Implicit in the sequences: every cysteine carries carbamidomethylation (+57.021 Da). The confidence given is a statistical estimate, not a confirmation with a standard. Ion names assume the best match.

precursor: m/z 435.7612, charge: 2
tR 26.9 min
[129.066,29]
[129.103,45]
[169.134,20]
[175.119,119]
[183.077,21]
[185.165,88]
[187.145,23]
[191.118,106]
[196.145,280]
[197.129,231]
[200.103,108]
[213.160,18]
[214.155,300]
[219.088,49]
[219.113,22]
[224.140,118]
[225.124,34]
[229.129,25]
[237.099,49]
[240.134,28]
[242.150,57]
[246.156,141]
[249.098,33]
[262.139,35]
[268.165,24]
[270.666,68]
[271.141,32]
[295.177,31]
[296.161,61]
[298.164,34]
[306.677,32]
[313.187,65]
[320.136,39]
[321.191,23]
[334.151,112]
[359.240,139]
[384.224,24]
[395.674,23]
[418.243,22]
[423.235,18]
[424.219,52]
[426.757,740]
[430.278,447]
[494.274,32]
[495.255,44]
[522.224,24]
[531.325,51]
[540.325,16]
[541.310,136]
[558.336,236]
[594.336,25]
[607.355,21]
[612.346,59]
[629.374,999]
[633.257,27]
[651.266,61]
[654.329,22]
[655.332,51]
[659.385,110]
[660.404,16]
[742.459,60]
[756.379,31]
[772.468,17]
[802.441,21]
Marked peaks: 175.119 (y1+ +R), 246.156 (y2+ +A), 359.240 (y3+ +I), 430.278 (y4+ +A), 558.336 (y5+ +Q), 629.374 (y6+ +A), 742.459 (y7+ +I), 242.150 (b2+ +QI), 313.187 (b3+ +A), 229.129 (y2-NH3+), 541.310 (y5-NH3+), 612.346 (y6-NH3+), 306.677 (y6-NH3++), 224.140 (b2-H2O+), 225.124 (b2-NH3+), 295.177 (b3-H2O+), 296.161 (b3-NH3+), 423.235 (b4-H2O+), 424.219 (b4-NH3+), 494.274 (b5-H2O+), 495.255 (b5-NH3+), 607.355 (b6-H2O+), 214.155 (a2+), 426.757 (p-H2O++), 200.103 (int(AQ)), 271.141 (int(AQA)), 384.224 (int(IAQA))
Candidate: QIAQAIAR - firm
Mods: none
Elemental formula: C37H67N13O11
Bonds covered: 7 of 7

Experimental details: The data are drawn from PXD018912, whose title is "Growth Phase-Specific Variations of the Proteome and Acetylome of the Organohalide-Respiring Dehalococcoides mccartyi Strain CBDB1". The sample comes from Dehalococcoides mccartyi CBDB1. The study examines how the proteome and the lysine acetylome of the organohalide-respiring bacterium Dehalococcoides mccartyi strain CBDB1 change across growth phases when it grows on 1,2,3-trichlorobenzene. Triplicate cultures were harvested in exponential and stationary phase. A second experiment also covered the inoculum and a control culture without electron acceptor, alongside transcript quantification of reductive dehalogenase genes. Sample conditions: strain: CBDB1; material: cells; medium: carbonate-buffered synthetic medium with acetate, hydrogen and 1,2,3-trichlorobenzene. Digestion enzyme: trypsin.